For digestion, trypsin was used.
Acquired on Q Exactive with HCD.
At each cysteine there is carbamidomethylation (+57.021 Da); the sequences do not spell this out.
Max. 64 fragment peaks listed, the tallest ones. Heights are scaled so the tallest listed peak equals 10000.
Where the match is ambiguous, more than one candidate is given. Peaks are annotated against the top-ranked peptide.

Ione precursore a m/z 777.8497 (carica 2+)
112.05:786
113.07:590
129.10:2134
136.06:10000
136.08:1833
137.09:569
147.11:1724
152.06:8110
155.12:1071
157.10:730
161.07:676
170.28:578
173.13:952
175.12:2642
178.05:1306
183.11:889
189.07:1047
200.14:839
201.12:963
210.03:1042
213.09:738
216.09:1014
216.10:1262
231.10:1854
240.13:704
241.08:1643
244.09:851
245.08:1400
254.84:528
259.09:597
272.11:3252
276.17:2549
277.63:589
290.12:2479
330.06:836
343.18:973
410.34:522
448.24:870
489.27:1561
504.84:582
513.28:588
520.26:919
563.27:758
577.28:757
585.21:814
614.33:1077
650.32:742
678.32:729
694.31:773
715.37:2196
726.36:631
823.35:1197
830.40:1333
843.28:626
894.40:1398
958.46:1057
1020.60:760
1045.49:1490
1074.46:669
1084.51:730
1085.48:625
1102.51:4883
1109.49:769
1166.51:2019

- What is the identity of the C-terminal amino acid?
  R, arginine.

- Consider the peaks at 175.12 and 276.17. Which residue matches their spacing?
  The separation is 101.05, consistent with threonine (T) at residue mass 101.05.

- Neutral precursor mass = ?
  From (m/z − 1.00728) × 2 we get 1553.685 Da.

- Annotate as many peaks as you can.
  [(175.12, "y1"), (276.17, "y2"), (520.26, "y4"), (577.28, "y5"), (678.32, "y6"), (894.40, "y8"), (1109.49, "y10"), (1166.51, "y11"), (189.07, "b2"), (290.12, "b3"), (513.28, "y5-CH4SO"), (614.33, "y6-CH4SO"), (715.37, "y7-CH4SO"), (830.40, "y8-CH4SO"), (958.46, "y9-CH4SO"), (1045.49, "y10-CH4SO"), (1102.51, "y11-CH4SO"), (272.11, "b3-H2O"), (161.07, "a2")]

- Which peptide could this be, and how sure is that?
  {"MGTVGSQDTTGPM(ox)TR": "99%"}

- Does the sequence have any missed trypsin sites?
  No missed cleavages.

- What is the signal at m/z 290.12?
  m/z: 290.12 | Ion: b3 | Description: the first 3 residues (MGT), charge 1+

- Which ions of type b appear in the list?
  b2 and b3.

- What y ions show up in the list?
  y1, y2, y4, y5, y6, y8, y10 and y11.